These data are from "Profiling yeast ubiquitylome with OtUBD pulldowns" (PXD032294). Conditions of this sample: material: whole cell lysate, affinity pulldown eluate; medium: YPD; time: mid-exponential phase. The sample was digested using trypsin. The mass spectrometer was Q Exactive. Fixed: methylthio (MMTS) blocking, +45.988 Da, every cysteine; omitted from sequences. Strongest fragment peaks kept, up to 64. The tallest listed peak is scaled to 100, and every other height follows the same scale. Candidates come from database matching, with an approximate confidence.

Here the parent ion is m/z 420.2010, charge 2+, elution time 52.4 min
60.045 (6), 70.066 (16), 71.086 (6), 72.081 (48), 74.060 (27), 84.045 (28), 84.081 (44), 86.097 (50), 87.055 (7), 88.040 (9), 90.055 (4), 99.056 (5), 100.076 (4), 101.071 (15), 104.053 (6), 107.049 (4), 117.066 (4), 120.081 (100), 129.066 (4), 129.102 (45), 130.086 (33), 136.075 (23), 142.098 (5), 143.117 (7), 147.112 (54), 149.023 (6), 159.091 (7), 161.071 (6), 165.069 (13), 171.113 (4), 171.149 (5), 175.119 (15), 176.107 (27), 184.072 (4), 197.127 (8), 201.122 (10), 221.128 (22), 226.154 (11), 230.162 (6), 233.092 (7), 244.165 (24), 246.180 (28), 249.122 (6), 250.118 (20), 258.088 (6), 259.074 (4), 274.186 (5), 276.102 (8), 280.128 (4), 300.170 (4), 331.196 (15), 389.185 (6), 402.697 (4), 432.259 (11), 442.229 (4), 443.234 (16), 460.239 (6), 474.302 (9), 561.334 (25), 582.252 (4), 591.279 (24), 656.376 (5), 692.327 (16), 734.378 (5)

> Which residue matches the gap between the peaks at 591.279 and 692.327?
Delta = 101.048; match: threonine (T) (residue mass 101.048).

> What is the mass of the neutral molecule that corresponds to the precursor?
A neutral mass of 838.387 Da follows from (m/z − 1.00728) × 2.

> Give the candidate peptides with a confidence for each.
FTMESPK
Estimated confidence: confident

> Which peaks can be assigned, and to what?
60.045 imm(S)
70.066 imm(P)
74.060 imm(T)
84.045 imm(E-18)
84.081 imm(K-17)
104.053 imm(M)
120.081 imm(F)
129.102 y1-18
130.086 y1-17
147.112 y1
221.128 a2
226.154 y2-18
244.165 y2
249.122 b2
331.196 y3
442.229 y4-18
460.239 y4
591.279 y5
692.327 y6

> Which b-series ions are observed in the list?
b2.

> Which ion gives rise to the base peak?
The identity of the m/z 120.081 peak is imm(F): the immonium ion of phenylalanine.